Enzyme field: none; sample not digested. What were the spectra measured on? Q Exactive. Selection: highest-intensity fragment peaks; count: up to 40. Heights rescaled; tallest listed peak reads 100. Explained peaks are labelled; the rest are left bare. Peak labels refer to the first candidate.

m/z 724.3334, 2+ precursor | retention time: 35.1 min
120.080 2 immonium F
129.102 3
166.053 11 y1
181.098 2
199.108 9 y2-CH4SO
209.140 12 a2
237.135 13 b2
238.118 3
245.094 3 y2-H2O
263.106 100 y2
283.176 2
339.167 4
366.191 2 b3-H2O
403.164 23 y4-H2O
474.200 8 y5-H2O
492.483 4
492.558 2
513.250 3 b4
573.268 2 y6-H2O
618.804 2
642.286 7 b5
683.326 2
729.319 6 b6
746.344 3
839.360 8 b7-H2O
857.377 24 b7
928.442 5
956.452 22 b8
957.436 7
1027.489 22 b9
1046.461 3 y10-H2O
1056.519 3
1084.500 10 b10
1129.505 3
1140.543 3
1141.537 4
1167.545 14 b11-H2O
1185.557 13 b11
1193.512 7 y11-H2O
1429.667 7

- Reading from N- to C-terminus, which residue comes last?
  Methionine (M)

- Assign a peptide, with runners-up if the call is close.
  HVFEESQVAGTPM[+15.9949]
Probability: 99%

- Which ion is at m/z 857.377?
  At m/z 857.377 the ion is b7, which denotes the first 7 residues (HVFEESQ), charge 1+.

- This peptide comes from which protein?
  Elongation factor 2 (EEF2, P13639), residues 769 to 781.

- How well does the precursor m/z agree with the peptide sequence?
  Calculation gives m/z 724.3297, hence an error of +5.1 ppm.